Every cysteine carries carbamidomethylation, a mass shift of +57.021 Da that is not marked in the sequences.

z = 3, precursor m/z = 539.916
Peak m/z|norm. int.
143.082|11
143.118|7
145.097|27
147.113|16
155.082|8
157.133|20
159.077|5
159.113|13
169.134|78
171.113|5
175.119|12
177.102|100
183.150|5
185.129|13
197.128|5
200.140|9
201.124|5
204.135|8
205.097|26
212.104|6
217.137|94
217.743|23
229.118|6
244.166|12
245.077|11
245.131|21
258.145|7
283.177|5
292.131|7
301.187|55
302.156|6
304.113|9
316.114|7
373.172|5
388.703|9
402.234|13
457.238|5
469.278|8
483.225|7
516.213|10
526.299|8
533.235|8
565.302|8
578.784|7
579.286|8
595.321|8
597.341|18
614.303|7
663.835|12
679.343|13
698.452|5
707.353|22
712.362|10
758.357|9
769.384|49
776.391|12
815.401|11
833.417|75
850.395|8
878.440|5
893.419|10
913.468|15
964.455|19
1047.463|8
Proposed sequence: AADEALSAMTSNGSHR, probability 0.90
Elemental formula: C63H104N22O26S
Monoisotopic mass: 1616.7213 Da
Matched intensity: 4%
Bond coverage: 4 of 15
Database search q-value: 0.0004
Source protein: Stromal interaction molecule 1 (STIM1, Q58CP9)
Location: 541-556
Neutral mass: 1616.726 Da
Order taken from the database: D3-L6, S7-M9, T10-H15
Peak labels: {"y1": 175.12, "y7": 758.36, "y10": 1047.46, "b2": 143.08}

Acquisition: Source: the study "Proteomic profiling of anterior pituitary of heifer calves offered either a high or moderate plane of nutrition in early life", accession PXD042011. The sample comes from Bos taurus. Proteins were subjected to digestion with trypsin. Mass spectrometer Q Exactive HF, fragmentation HCD.